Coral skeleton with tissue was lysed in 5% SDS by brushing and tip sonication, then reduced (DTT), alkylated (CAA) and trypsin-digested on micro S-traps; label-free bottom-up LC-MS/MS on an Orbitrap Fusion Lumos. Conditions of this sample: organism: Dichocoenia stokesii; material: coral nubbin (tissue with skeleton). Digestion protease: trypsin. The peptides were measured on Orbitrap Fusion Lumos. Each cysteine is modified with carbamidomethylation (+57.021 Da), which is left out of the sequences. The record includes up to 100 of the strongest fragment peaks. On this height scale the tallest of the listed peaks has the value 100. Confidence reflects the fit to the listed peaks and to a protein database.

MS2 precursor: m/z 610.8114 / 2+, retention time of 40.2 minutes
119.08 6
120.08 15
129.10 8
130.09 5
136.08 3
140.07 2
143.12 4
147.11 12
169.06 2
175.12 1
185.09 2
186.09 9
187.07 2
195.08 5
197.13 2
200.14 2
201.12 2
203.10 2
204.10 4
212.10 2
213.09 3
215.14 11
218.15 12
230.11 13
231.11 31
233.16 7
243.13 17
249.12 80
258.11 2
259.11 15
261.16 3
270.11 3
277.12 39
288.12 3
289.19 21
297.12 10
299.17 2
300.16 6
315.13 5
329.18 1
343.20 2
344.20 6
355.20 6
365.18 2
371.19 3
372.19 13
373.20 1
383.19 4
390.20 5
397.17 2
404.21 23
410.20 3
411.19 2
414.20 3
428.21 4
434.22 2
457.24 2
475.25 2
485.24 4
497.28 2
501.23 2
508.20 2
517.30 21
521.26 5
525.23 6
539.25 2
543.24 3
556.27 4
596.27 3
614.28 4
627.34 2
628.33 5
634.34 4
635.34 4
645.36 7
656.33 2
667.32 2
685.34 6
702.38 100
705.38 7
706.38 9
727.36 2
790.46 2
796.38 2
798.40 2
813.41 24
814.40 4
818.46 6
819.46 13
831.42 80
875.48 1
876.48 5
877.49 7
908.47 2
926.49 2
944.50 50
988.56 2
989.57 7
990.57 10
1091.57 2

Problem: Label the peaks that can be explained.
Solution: 702.38 y7 | 249.12 a2 | 831.42 y8 | 944.50 y9 | 277.12 b2 | 813.41 y8-H2O | 404.21 y4 | 517.30 y5 | 289.19 y3 | 243.13 internal LE | 120.08 imm. F | 259.11 b2-H2O | 372.19 b3-H2O | 218.15 y2 | 147.11 y1 | 215.14 internal LE-CO | 297.12 internal EGQ-H2O | 186.09 internal GQ | 129.10 y1-H2O | 645.36 y6 | 233.16 internal FL-CO | 300.16 internal LEG | 315.13 internal EGQ | 130.09 y1-NH3 | 390.20 b3 | 628.33 y6-NH3 | 428.21 internal LEGQ | 814.40 y8-NH3 | 371.19 internal LDAA | 414.20 internal GQLD | 261.16 internal FL | 200.14 y2-H2O | 169.06 internal EG-H2O | 1091.57 y10 | 201.12 y2-NH3 | 627.34 y6-H2O | 299.17 internal GQL | 258.11 internal DAA | 501.23 b4-H2O | 187.07 internal EG | 926.49 y9-H2O

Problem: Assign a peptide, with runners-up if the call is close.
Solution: EFLEGQLDAAK
P(correct): 99%

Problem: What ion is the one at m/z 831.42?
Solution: At m/z 831.42 the ion is y8, which denotes the last 8 residues (EGQLDAAK), charge 1+.

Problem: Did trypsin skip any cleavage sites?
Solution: No, none.

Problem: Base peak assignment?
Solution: At m/z 702.38: y7, corresponding to the last 7 residues (GQLDAAK), charge 1+.